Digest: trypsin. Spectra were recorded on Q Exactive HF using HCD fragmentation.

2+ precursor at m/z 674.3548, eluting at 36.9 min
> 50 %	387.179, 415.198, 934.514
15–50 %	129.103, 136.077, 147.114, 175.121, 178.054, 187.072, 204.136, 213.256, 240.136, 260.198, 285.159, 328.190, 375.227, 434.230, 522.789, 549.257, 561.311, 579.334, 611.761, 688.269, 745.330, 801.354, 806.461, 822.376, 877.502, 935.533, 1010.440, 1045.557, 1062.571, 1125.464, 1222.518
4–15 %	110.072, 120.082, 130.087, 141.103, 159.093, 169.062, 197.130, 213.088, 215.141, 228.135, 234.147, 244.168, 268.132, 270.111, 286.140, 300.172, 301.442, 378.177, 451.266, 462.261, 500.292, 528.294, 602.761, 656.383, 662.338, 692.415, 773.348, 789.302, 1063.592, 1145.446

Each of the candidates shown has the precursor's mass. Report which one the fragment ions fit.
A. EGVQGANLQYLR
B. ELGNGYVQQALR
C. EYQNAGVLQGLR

The answer is EGVQGANLQYLR, option A. How many b and y ions match? 10 for A, 3 for B and 2 for C.

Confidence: very strong
Marked peaks: 136.077 [immonium Y] | 169.062 [b2-H2O] | 175.121 [y1] | 187.072 [b2] | 268.132 [b3-H2O] | 285.159 [internal-GVQ] | 286.140 [b3] | 451.266 [y3] | 579.334 [y4] | 692.415 [y5] | 806.461 [y6] | 877.502 [y7] | 934.514 [y8] | 1045.557 [y9-NH3] | 1062.571 [y9]